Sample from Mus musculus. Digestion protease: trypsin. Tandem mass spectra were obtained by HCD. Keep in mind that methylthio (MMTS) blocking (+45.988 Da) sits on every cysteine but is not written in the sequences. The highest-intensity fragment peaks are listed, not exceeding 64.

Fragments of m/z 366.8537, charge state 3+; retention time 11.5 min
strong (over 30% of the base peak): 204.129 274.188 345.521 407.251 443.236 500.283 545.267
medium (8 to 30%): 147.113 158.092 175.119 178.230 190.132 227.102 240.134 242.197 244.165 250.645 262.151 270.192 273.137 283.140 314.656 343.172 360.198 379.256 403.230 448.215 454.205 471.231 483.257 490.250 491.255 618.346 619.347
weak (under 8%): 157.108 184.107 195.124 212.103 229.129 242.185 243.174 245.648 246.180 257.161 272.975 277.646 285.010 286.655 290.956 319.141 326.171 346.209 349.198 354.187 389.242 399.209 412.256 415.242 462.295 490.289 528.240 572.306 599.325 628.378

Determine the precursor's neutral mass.
1097.539 Da; that is (m/z − 1.00728) times 3.

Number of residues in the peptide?
9 residues long.

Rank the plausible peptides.
RIHM(ox)PGESR - 99%

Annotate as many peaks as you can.
157.108 [y1-H2O], 158.092 [y1-NH3], 175.119 [y1], 195.124 [b3-H2O++], 204.129 [b3++], 242.197 [a2], 262.151 [y2], 270.192 [b2], 273.137 [y5++], 277.646 [b4++], 326.171 [b5++], 345.521 [precursor-CH4SO+++], 379.256 [a3], 389.242 [b3-H2O], 407.251 [b3], 448.215 [y4], 454.205 [b8-NH3++], 490.289 [b4-CH4SO], 528.240 [y5-NH3], 545.267 [y5]

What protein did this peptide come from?
Proliferation marker protein Ki-67 (Mki67, E9PVX6), residues 1035 to 1043.

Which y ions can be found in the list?
y1, y2, y4 and y5.